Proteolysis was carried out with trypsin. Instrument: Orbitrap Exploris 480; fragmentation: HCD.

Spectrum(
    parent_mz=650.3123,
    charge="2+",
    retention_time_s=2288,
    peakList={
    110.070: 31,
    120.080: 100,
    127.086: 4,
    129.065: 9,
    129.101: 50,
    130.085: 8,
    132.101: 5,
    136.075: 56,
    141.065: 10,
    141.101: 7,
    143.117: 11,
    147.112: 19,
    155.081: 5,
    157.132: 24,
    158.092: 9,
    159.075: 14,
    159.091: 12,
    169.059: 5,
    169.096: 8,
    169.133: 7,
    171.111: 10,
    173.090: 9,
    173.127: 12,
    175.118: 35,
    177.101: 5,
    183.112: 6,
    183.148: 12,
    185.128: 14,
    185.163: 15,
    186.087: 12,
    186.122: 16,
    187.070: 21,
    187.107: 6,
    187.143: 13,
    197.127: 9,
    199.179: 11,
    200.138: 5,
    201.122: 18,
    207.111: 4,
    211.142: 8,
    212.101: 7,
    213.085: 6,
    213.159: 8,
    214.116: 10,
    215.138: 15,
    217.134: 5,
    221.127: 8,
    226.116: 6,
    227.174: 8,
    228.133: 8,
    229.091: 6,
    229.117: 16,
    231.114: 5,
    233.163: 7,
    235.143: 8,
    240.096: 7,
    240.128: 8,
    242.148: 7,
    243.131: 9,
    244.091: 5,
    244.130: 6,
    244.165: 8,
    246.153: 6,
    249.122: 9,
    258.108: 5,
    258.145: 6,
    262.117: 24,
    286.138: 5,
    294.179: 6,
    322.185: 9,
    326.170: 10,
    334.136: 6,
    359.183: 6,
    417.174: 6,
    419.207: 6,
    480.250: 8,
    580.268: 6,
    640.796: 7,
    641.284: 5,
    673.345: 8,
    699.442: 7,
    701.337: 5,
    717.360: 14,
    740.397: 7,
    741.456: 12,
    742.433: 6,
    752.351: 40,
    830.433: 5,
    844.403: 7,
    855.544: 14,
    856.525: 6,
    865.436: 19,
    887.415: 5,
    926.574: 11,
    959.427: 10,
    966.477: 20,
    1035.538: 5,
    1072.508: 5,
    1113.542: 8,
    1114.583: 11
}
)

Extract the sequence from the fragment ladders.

With a charge of 2+, the precursor at m/z 650.3123 amounts to 1298.610 Da as a neutral molecule.

y series, C-terminal residue first, counted from water plus a proton (19.018):
y1 175.118: +156.100 = R
y2 322.185: +147.067 = F
y4 580.268: +258.083 = a mass that would fit E + E
y6 752.351: +172.083 = perhaps A + T (order unknown)
y7 865.436: +113.085 = L/I
y8 966.477: +101.041 = T
y9 1113.542: +147.065 = F
Between the last y ion and the whole peptide (MH+): 186.08 = perhaps W, or A + D, or E + G (order unknown)

b series, read from the N-terminus, beginning at a proton (1.007):
b(n) 187.070: +186.063 = perhaps W, or A + D, or E + G (order unknown)
b(n) 334.136: +147.066 = F

Result: [186.063]FTL[172.083][258.083]FR, incomplete where a mass is shown. L stands for leucine or isoleucine, which have the same mass.

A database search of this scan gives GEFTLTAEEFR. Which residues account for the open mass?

Gap 186.063 -> GE (186.064)
Gap 172.083 -> TA (172.085)
Gap 258.083 -> EE (258.085)
The peptide's calculated mass is 1298.614 Da.

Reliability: 0.99
Fragment ions: {"y(1)": 175.118, "y(2)": 322.185, "y(4)": 580.268, "y(6)": 752.351, "y(7)": 865.436, "y(8)": 966.477, "y(9)": 1113.542, "b(2)": 187.070, "b(3)": 334.136, "y(1)-NH3": 158.092, "b(2)-H2O": 169.059, "b(4)-H2O": 417.174, "a(2)": 159.075, "immonium F": 120.080}